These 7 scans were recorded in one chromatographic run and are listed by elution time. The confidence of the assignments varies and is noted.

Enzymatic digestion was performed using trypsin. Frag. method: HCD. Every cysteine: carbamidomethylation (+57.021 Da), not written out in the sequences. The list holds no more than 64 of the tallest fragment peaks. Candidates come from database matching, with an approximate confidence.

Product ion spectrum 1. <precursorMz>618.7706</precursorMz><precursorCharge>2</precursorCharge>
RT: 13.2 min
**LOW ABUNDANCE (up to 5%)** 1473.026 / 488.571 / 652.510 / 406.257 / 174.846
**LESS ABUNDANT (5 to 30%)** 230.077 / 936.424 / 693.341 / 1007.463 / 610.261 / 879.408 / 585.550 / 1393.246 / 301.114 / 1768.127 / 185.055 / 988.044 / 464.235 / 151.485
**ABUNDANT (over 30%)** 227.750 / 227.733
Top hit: DNAGGETQTTDK, high
Intensity explained: 31%
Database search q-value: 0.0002
Marked peaks:
230.08  b2
301.11  b3
464.24  y4
610.26  precursor-NH3^2
693.34  y6
879.41  y8
936.42  y9
1007.46  y10

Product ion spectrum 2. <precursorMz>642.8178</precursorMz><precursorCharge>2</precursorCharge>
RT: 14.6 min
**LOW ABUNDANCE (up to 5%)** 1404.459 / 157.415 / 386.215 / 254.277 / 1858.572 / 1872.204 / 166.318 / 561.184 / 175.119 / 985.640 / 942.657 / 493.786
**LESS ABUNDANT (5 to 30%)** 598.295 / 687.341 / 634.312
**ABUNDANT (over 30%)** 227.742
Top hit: DSQAALTSHQAR, low
Marked peaks:
175.12  y1
598.30  y5
634.31  precursor-NH3^2
687.34  b7

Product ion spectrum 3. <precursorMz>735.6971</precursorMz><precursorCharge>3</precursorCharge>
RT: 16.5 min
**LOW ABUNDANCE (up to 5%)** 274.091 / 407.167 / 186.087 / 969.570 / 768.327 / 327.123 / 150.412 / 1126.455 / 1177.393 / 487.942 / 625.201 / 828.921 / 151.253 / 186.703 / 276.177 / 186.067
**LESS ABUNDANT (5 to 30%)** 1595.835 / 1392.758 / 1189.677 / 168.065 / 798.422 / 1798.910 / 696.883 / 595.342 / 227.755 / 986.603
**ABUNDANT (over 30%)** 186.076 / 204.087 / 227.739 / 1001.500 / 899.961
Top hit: QMFFQMQELPQLWHVSR, low
Marked peaks:
407.17  b3
696.88  y11^2
899.96  y14^2
1392.76  y11
1798.91  y14

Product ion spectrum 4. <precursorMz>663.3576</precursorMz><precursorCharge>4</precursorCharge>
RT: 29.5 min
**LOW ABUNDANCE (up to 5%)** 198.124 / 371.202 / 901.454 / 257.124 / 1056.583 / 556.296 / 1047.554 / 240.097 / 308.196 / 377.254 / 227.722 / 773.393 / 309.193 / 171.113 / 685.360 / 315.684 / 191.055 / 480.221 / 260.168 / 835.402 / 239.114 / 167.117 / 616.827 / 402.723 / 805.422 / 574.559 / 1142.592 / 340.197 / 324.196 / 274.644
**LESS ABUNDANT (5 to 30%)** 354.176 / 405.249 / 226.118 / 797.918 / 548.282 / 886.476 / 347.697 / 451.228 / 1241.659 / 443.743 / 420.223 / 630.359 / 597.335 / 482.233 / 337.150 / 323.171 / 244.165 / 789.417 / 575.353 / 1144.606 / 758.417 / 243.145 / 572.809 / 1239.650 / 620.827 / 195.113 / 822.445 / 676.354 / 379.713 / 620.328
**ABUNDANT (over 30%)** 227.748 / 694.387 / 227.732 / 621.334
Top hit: GLPPPLPQQQPQQPPPQQPPQQPK, high
Intensity explained: 50%
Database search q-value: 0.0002
Marked peaks:
171.11  b2
244.17  y2
308.20  LPP internal
323.17  QPP internal
347.70  y6^2
354.18  PQQ internal
405.25  LPPP internal
420.22  QPPP internal
451.23  PQQP internal
482.23  PQQQ internal
548.28  PQQPP internal
572.81  y10^2
575.35  b6
597.34  y5
620.83  y22^4
621.33  y11^2
630.36  PPPLPQ internal
685.36  y12^2
694.39  y6
797.92  y14^2
805.42  y7-NH3
822.45  y7
1047.55  y9
1056.58  b10
1144.61  y10
1241.66  y11

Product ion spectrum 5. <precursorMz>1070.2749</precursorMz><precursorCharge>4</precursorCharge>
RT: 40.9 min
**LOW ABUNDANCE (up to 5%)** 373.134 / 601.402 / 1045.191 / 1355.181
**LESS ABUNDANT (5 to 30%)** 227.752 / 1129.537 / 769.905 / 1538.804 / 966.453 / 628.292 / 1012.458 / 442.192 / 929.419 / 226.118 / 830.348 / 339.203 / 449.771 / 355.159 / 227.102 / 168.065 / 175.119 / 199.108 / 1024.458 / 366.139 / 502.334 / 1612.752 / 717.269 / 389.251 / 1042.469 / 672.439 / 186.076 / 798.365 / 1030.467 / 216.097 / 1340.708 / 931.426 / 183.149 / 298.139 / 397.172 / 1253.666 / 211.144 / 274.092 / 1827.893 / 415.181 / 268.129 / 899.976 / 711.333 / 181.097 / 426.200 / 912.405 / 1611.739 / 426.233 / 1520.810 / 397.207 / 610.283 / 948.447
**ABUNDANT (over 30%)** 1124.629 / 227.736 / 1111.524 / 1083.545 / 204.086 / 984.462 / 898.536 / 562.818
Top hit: SQQDEEIVTVPQESPTASSVPLQSSDPTSEPEPEAVLTLR, high
Intensity explained: 63%
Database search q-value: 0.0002
Marked peaks:
175.12  y1
181.10  PT-H2O internal
183.15  PL-CO internal
199.11  PT internal
211.14  PL internal
216.10  b2
226.12  PQ internal
227.10  EP internal
298.14  PEA internal
339.20  PLQ internal
355.16  PQE internal
373.13  QDE internal
389.25  y3
397.21  PEAV internal
415.18  ESPT internal
426.23  TVPQ internal
442.19  PQES internal
449.77  y8^2
502.33  y4
562.82  y10^2
601.40  y5
628.29  PLQSSD internal
672.44  y6
717.27  b6
769.91  y14^2
830.35  b7
898.54  y8
929.42  b8
1012.46  b9-H2O
1030.47  b9
1083.55  y20^2
1111.52  b10-H2O
1124.63  y10
1129.54  b10
1253.67  y11
1340.71  y12
1538.80  y14
1827.89  y17

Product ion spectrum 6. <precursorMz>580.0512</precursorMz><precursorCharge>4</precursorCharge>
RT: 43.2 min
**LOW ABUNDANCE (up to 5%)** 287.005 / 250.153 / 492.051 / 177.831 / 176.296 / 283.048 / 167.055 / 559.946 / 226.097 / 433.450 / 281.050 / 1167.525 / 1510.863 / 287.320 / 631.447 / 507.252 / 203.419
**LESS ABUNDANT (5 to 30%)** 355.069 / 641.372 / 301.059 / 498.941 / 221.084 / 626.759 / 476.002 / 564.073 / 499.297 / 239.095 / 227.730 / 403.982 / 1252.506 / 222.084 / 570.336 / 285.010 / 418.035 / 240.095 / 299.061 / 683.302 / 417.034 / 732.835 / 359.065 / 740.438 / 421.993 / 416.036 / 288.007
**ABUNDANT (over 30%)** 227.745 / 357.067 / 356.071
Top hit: TGSEIHSDFYDIVLVAAPLNR, high
Intensity explained: 15%
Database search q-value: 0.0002
Marked peaks:
250.15  y4^2
499.30  y4
570.34  y5
626.76  b11^2
641.37  y6
683.30  b12^2
732.84  b13^2
740.44  y7
1252.51  b11

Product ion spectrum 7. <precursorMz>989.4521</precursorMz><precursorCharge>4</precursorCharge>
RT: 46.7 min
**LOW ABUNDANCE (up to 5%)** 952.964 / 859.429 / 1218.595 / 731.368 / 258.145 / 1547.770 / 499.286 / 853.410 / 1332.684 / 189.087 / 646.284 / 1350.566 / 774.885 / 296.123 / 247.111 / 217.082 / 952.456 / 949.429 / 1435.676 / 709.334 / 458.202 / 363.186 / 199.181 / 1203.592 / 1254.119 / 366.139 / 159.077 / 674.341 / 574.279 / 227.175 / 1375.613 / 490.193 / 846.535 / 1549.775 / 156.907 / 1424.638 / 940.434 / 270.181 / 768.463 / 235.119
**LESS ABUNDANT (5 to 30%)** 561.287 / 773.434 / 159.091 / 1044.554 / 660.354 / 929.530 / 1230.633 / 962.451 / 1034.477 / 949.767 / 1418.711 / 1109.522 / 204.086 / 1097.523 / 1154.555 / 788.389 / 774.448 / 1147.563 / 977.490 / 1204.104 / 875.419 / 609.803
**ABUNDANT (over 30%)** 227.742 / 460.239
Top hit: TGLQVIGVIENMSGFACPHCAECTNVFSSGGGEELAR, high
Intensity explained: 10%
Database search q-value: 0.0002
Marked peaks:
159.08  b2
499.29  b5
674.34  y6
731.37  y7
768.46  b8
788.39  y8
875.42  y9
962.45  y10
1109.52  y11
1350.57  y25^2
Likely co-fragmented peptide: ILGQEGDASYLASEISTWDGVIVTPSEK, 3+, precursor 989.16. Ions: b2 227.18, y3 363.19, y4 460.24, y5 561.29, y6 660.35, y7 773.43, y9 929.53, b10 1034.48, y10 1044.55, b11 1147.56, b12 1218.60, y11 1230.63, y13 1418.71